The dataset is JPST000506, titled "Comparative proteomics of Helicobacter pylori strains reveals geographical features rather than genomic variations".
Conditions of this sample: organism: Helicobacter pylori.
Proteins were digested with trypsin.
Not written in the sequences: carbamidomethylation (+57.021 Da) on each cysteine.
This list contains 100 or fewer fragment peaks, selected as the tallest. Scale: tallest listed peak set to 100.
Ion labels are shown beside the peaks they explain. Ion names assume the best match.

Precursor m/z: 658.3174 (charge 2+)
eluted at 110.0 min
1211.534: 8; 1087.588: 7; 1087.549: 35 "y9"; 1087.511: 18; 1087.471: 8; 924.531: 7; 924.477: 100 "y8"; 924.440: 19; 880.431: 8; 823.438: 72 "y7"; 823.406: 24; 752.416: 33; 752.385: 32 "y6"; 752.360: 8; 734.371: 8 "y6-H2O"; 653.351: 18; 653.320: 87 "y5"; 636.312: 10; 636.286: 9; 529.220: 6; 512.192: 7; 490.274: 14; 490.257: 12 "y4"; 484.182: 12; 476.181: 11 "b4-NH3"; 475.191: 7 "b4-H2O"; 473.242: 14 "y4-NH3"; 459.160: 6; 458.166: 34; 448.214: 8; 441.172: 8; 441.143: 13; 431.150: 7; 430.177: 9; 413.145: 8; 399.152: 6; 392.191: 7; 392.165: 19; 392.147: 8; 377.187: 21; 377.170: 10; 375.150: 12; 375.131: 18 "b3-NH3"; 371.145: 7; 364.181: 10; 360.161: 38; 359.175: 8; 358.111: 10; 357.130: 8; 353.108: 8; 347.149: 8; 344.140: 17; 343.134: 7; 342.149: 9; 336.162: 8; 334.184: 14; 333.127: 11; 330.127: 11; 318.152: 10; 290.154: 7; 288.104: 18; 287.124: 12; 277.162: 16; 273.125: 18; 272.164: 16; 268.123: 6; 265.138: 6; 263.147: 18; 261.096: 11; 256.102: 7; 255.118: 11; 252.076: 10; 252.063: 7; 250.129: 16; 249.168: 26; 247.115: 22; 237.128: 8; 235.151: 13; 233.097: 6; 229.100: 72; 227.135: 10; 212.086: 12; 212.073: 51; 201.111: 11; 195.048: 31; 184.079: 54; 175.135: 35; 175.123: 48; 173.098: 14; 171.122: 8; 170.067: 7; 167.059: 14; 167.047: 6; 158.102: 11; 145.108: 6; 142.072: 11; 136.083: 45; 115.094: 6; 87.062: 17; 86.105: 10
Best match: NNYTAVYLSDR (prob. 99%)
PTMs: none; Formula: C57H86N16O20; Error: -0.1 ppm; Share of listed intensity explained: 23%; Cleavages seen: 6 of 10; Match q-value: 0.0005